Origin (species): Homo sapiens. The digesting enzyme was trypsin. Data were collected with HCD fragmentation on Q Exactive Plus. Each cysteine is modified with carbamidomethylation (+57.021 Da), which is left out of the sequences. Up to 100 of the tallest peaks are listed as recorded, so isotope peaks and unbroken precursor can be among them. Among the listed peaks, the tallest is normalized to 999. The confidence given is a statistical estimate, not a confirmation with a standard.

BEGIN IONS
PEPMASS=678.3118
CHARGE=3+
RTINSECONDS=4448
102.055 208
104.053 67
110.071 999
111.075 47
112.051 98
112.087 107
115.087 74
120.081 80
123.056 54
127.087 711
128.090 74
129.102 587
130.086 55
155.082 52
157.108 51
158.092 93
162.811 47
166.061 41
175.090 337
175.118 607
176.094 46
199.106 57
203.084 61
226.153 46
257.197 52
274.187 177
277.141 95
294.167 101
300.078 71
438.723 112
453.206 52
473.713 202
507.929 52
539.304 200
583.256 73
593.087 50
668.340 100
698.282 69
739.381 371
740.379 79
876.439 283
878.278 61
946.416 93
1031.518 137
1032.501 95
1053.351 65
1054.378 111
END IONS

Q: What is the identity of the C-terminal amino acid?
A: R, arginine.

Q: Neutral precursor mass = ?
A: That works out to 2031.914 Da: (m/z − 1.00728) × 3.

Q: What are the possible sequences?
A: HRWPT[+79.9663]GDNIHAEHQVR (99%)

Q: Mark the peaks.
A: 102.06 = imm(E); 110.07 = imm(H); 111.08 = imm(H) M+1; 112.09 = imm(R-NH3); 157.11 = y1-H2O; 158.09 = y1-NH3; 175.12 = y1; 274.19 = y2; 277.14 = b2-NH3; 294.17 = b2; 438.72 = y7 2+; 473.71 = b8-H3PO4 2+; 539.30 = y4; 668.34 = y5; 739.38 = y6; 740.38 = y6 M+1; 876.44 = y7; 946.42 = b8-H3PO4

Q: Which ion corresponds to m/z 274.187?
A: For m/z 274.187, the assignment is y2: the last 2 residues (VR), charge 1+.

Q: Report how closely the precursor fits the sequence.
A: Compared with the calculated m/z (678.3132), the error amounts to -2.0 ppm.

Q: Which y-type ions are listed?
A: y1, y2, y4, y5, y6 and y7.